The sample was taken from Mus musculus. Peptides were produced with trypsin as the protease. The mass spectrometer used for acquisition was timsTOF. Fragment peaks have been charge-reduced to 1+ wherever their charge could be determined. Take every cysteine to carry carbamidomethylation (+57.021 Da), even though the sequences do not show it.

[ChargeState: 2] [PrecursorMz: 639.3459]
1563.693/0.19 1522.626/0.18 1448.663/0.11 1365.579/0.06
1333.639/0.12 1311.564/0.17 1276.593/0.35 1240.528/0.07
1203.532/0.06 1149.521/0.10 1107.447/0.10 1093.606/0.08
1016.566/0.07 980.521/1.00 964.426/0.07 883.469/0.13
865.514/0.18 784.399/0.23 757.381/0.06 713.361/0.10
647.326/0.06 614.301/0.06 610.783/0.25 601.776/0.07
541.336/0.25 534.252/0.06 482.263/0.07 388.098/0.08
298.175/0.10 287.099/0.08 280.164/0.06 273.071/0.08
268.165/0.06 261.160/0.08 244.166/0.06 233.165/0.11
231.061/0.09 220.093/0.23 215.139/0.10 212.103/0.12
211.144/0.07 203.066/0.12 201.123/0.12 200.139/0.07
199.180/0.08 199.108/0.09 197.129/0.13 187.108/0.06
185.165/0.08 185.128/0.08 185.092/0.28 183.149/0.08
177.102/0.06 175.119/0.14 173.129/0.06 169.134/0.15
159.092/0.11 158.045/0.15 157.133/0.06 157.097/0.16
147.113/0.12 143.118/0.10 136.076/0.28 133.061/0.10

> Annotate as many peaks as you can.
- y1, 175.12
- y5, 713.36
- y6, 784.40
- y7, 883.47
- y8, 980.52
- y9, 1093.61
- b2, 185.09
- b3, 298.18
- b3-H2O, 280.16
- a2, 157.10
- internal-PVA, 268.17
- Imm-Y, 136.08

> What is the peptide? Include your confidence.
SPLPVAFEYVR (prob. 99%)

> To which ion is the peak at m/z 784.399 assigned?
m/z 784.399 corresponds to y6, i.e. the last 6 residues (AFEYVR), charge 1+.

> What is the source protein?
Cationic amino acid transporter 2 (Slc7a2, P18581), residues 323 to 333; it is shared, with other genes numbering 1.